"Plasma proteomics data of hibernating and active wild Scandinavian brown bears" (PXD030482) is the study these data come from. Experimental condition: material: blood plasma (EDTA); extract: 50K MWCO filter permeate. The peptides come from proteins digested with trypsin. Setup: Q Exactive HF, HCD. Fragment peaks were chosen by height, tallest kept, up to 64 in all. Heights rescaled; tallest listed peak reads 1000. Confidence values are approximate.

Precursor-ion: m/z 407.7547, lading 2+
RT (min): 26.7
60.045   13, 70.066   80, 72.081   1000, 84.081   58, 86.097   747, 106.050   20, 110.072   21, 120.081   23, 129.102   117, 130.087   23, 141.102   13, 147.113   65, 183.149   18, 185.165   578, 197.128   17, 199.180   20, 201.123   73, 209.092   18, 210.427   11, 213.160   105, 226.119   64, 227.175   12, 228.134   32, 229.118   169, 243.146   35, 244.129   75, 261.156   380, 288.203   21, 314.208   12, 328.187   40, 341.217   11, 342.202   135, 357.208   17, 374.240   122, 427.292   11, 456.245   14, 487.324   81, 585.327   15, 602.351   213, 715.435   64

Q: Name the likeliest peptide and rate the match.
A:
- VLDLINK | near certain, 99%

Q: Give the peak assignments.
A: 72.081 V immonium, 84.081 K-NH3 immonium, 86.097 L/I immonium, 129.102 y1-H2O, 130.087 y1-NH3, 147.113 y1, 185.165 a2, 199.180 internal LI-CO, 201.123 internal LD-CO, 213.160 b2, 227.175 internal LI, 228.134 internal IN, 229.118 internal LD, 243.146 y2-H2O, 244.129 y2-NH3, 261.156 y2, 328.187 b3, 341.217 internal LIN, 342.202 internal LDL, 374.240 y3, 456.245 internal DLIN, 487.324 y4, 585.327 y5-NH3, 602.351 y5, 715.435 y6